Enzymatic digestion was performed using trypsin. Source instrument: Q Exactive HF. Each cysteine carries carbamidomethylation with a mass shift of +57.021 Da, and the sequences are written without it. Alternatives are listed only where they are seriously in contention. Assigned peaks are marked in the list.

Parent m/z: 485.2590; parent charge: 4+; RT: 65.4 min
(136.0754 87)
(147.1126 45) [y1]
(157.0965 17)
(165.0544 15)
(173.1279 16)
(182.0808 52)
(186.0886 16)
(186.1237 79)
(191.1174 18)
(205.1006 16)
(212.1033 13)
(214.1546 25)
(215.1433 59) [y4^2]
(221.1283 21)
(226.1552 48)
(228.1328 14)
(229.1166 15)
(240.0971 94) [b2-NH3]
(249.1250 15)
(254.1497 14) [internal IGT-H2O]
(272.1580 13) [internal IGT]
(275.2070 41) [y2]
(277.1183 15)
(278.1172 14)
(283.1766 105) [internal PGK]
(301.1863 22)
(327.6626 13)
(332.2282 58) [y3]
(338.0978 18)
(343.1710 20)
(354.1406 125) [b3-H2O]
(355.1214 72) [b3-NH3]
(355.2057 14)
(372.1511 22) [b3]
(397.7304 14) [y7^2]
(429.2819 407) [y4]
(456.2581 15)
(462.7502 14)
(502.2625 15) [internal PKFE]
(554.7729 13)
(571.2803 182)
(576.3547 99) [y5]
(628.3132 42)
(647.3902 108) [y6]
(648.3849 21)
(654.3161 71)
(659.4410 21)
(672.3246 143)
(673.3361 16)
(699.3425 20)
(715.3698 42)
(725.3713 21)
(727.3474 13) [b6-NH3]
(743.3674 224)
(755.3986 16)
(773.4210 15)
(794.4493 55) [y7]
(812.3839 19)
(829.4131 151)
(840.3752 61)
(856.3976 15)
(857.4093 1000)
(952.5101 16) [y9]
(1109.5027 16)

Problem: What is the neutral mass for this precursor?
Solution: 1937.007 Da, from (m/z − 1.00728) × 4.

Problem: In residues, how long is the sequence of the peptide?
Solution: 17 residues in total.

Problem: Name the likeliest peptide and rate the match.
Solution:
  QQDPKFEIGTFAFPGKK - 99%